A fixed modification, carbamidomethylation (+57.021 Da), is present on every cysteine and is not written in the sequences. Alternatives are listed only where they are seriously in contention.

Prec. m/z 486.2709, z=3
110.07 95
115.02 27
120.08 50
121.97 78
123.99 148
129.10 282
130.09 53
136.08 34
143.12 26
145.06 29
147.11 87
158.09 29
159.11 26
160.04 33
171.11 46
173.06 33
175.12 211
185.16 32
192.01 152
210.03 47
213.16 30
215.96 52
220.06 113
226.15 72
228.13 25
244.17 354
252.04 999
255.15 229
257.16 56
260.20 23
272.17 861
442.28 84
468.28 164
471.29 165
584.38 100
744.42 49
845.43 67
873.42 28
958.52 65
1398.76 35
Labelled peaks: 147.11 -> y_1, 244.17 -> y_2, 471.29 -> y_5, 584.38 -> y_6, 173.06 -> b_2, 129.10 -> y_1-H2O, 130.09 -> y_1-NH3, 226.15 -> y_2-H2O, 145.06 -> a_2
What it could be:
1) DGEKKESVIGAVPK: fairly high
PTMs: none; Chemical formula: C63H109N17O22; Share of listed intensity explained: 23%; Bonds covered: 5 of 13; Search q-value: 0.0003; Protein: Thioredoxin domain-containing protein (LOC100844323, I1ITT3); Location: 155-168; Species: Brachypodium distachyon; Precursor neutral mass: 1455.791 Da; Order taken from the database: D1-G2, E3-V8, G10-V12

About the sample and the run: Species of origin: Brachypodium distachyon. Recorded for this sample: material: leaf; health: healthy; extract: co-immunoprecipitation eluate, in-gel trypsin digest. The peptides come from proteins digested with trypsin. The mass spectrometer was Q Exactive HF. Where isotope peaks gave a fragment's charge, it was converted to its singly charged m/z.